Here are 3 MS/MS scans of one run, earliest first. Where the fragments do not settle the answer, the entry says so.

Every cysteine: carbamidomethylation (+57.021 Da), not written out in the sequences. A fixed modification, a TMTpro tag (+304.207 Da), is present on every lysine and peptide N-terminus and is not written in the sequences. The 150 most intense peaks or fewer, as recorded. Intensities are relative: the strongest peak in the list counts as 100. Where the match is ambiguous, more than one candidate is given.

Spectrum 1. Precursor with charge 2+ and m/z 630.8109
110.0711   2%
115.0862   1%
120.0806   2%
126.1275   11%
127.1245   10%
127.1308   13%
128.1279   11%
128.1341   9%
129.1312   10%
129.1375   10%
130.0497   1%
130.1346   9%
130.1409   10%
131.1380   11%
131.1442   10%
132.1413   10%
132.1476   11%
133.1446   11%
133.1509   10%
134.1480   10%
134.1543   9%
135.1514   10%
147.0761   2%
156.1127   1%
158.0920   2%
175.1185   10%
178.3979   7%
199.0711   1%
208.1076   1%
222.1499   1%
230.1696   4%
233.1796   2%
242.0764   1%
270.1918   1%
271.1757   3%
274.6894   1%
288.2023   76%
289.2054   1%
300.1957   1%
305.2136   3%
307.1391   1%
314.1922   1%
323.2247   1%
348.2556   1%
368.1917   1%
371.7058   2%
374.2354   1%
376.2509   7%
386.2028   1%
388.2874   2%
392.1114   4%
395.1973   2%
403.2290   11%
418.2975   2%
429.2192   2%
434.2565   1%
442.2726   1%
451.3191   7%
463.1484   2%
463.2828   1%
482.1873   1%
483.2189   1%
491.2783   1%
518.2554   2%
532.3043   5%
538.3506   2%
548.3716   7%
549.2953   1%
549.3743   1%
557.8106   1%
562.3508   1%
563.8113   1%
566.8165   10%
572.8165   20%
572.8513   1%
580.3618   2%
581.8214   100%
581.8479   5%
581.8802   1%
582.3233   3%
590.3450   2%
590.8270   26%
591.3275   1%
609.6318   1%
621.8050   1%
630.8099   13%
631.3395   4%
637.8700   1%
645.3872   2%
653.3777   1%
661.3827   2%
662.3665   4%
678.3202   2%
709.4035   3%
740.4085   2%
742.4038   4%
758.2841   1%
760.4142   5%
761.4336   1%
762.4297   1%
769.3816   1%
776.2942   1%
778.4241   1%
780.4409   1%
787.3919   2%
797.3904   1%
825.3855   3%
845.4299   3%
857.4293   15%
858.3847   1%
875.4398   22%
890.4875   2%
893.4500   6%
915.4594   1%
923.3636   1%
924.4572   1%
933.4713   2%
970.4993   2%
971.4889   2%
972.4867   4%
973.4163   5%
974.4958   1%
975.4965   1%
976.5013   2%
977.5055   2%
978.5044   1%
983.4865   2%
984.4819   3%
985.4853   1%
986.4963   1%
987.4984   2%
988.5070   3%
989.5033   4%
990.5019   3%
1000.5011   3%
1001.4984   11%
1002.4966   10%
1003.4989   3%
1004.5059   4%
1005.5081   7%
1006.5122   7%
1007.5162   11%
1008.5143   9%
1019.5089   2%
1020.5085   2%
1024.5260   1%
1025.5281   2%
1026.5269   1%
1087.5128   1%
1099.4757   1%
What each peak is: 175.1185 (y1 +R), 288.2023 (y2 +L), 403.2290 (y3 +D), 518.2554 (y4 +D), 376.2509 (b1 +A), 463.2828 (b2 +S), 858.3847 (b5 +S[Phospho]LD), 973.4163 (b6 +D), 158.0920 (y1-NH3), 270.1918 (y2-H2O), 271.1757 (y2-NH3), 386.2028 (y3-NH3), 787.3919 (y7-H3PO4), 532.3043 (b3-H3PO4), 645.3872 (b4-H3PO4), 760.4142 (b5-H3PO4), 875.4398 (b6-H3PO4), 348.2556 (a1), 581.8214 (p-H3PO4++), 621.8050 (p-H2O++), 630.8099 (p++), 305.2136 (cleaved tag), 126.1275 (tag reporter), 127.1245 (tag reporter), 127.1308 (tag reporter), 128.1279 (tag reporter), 128.1341 (tag reporter), 129.1312 (tag reporter), 129.1375 (tag reporter), 130.1346 (tag reporter), 130.1409 (tag reporter), 131.1380 (tag reporter), 131.1442 (tag reporter), 132.1413 (tag reporter), 132.1476 (tag reporter), 133.1446 (tag reporter), 133.1509 (tag reporter), 134.1480 (tag reporter), 134.1543 (tag reporter), 135.1514 (tag reporter), 289.2054 (y2 M+1), 582.3233 (p-H3PO4++ M+1)
Assignment: ASS[Phospho]LDDLR
Est. probability: 0.95
Explained intensity: 60%
Bond coverage: 6 of 7
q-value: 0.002

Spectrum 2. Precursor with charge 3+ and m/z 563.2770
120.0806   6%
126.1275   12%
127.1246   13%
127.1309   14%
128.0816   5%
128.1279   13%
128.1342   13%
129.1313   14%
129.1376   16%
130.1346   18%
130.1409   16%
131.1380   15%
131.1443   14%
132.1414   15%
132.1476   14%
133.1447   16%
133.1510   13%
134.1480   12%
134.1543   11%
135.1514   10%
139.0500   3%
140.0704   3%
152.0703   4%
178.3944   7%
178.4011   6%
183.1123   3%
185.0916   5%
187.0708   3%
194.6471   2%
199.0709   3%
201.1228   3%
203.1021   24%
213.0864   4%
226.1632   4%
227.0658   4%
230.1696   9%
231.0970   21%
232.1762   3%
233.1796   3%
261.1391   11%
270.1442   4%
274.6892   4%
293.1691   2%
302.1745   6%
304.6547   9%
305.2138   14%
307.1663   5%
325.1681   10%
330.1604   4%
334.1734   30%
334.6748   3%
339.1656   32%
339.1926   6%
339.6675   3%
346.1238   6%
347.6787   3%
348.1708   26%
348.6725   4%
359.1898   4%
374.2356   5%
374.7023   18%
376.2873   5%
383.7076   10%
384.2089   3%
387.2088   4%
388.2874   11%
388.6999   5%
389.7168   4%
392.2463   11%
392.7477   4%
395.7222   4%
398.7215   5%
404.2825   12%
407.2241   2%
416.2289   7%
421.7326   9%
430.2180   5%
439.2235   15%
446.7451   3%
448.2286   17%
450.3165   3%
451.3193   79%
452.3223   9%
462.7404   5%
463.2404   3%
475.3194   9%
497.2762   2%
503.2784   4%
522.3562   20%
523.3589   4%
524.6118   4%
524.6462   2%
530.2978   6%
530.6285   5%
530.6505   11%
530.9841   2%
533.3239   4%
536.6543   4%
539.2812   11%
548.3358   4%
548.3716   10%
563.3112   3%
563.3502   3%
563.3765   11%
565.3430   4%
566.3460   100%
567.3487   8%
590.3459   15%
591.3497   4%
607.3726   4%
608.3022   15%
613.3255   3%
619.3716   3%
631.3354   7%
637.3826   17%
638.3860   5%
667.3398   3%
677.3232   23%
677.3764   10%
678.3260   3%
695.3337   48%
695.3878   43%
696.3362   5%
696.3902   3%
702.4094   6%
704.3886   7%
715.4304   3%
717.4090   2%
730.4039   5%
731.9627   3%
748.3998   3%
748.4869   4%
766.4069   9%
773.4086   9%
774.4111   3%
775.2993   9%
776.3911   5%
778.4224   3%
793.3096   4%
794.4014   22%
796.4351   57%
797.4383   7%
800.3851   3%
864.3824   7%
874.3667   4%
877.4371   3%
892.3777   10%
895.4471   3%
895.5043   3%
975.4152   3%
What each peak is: 451.3193 (y1 +K), 226.1632 (y1++), 566.3460 (y2 +D), 695.3878 (y3 +E), 796.4351 (y4 +T), 398.7215 (y4++), 895.5043 (y5 +V), 392.2463 (b1 +S), 539.2812 (b2 +M[Oxidation]), 793.3096 (b4 +S[Phospho]S), 892.3777 (b5 +V), 548.3358 (y2-H2O), 677.3764 (y3-H2O), 339.1926 (y3-H2O++), 778.4224 (y4-H2O), 389.7168 (y4-H2O++), 608.3022 (b3-H3PO4), 695.3337 (b4-H3PO4), 775.2993 (b4-H2O), 794.4014 (b5-H3PO4), 874.3667 (b5-H2O), 895.4471 (b6-H3PO4), 975.4152 (b6-H2O), 864.3824 (a5), 183.1123 (int(VT-H2O)), 201.1228 (int(VT)), 203.1021 (int(TE-CO)), 213.0864 (int(TE-H2O)), 231.0970 (int(TE)), 346.1238 (int(TED)), 305.2138 (cleaved tag), 126.1275 (tag reporter), 127.1246 (tag reporter), 127.1309 (tag reporter), 128.1279 (tag reporter), 128.1342 (tag reporter), 129.1313 (tag reporter), 129.1376 (tag reporter), 130.1346 (tag reporter), 130.1409 (tag reporter), 131.1380 (tag reporter), 131.1443 (tag reporter), 132.1414 (tag reporter), 132.1476 (tag reporter), 133.1447 (tag reporter), 133.1510 (tag reporter), 134.1480 (tag reporter), 134.1543 (tag reporter), 135.1514 (tag reporter), 452.3223 (y1 M+1), 567.3487 (y2 M+1), 696.3362 (b4-H3PO4 M+1), 696.3902 (y3 M+1), 797.4383 (y4 M+1)
Assignment: SM[Oxidation]S[Phospho]SVTEDK
Est. probability: 0.95
Explained intensity: 56%
Bond coverage: 7 of 8
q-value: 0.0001

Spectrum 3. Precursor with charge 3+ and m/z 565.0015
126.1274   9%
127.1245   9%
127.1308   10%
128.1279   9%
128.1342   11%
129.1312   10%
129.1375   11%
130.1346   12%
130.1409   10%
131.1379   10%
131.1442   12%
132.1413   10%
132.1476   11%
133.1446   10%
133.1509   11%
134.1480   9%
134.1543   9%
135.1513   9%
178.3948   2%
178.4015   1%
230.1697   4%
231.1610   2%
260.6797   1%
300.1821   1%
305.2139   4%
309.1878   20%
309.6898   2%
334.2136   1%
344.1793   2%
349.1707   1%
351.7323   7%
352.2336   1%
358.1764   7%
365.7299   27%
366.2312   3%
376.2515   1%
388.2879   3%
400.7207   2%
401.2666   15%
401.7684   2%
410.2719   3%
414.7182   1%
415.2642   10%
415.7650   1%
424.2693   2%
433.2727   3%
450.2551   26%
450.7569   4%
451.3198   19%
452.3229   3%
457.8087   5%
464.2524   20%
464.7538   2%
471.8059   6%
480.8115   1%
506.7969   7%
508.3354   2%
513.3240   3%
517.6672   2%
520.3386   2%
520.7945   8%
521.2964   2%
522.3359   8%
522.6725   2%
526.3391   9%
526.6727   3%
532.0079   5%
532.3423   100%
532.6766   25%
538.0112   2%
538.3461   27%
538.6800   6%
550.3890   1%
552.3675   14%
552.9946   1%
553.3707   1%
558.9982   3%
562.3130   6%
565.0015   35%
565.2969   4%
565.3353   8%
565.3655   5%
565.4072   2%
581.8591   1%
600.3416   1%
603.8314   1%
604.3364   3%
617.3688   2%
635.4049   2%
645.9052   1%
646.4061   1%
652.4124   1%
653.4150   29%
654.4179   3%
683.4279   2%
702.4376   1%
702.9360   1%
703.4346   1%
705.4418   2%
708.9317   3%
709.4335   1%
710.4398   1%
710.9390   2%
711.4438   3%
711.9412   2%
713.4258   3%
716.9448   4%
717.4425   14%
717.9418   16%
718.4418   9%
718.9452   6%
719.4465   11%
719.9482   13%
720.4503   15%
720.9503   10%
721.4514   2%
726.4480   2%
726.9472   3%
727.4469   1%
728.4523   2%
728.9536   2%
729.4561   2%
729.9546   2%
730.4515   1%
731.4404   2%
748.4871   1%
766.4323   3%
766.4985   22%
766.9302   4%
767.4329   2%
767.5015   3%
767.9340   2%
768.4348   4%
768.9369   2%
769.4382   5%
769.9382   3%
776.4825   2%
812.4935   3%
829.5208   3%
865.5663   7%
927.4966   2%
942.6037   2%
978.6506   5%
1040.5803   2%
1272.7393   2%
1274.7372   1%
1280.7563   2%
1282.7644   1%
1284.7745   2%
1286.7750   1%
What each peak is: 451.3198 (y1 +K), 552.3675 (y2 +T), 653.4150 (y3 +T), 766.4985 (y4 +I), 865.5663 (y5 +V), 978.6506 (y6 +L), 231.1610 (b1++ +R), 358.1764 (b3++ +SS[Phospho]), 414.7182 (b4++ +L), 927.4966 (b5 +V), 464.2524 (b5++), 1040.5803 (b6 +I), 520.7945 (b6++), 635.4049 (y3-H2O), 748.4871 (y4-H2O), 617.3688 (b3-H3PO4), 309.1878 (b3-H3PO4++), 349.1707 (b3-H2O++), 365.7299 (b4-H3PO4++), 829.5208 (b5-H3PO4), 415.2642 (b5-H3PO4++), 942.6037 (b6-H3PO4), 471.8059 (b6-H3PO4++), 562.3130 (b7-H2O++), 532.3423 (p-H3PO4+++), 558.9982 (p-H2O+++), 565.0015 (p+++), 305.2139 (cleaved tag), 126.1274 (tag reporter), 127.1245 (tag reporter), 127.1308 (tag reporter), 128.1279 (tag reporter), 128.1342 (tag reporter), 129.1312 (tag reporter), 129.1375 (tag reporter), 130.1346 (tag reporter), 130.1409 (tag reporter), 131.1379 (tag reporter), 131.1442 (tag reporter), 132.1413 (tag reporter), 132.1476 (tag reporter), 133.1446 (tag reporter), 133.1509 (tag reporter), 134.1480 (tag reporter), 134.1543 (tag reporter), 135.1513 (tag reporter), 309.6898 (b3-H3PO4++ M+1), 366.2312 (b4-H3PO4++ M+1), 415.7650 (b5-H3PO4++ M+1), 452.3229 (y1 M+1), 464.7538 (b5++ M+1), 521.2964 (b6++ M+1), 532.6766 (p-H3PO4+++ M+1), 553.3707 (y2 M+1), 565.3353 (p+++ M+1), 654.4179 (y3 M+1), 767.5015 (y4 M+1)
Assignment: RSS[Phospho]LVITTK
Est. probability: 0.80
Runners-up: RS[Phospho]SLVITTK [0.20]
Localization is not certain.

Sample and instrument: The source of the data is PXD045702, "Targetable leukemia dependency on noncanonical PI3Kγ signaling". This one is from Homo sapiens. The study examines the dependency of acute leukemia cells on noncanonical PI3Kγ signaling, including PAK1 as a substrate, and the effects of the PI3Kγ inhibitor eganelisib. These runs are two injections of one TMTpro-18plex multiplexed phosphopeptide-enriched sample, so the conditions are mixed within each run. Digestion was done with trypsin. Note that the data were acquired on Orbitrap Fusion Lumos with HCD fragmentation.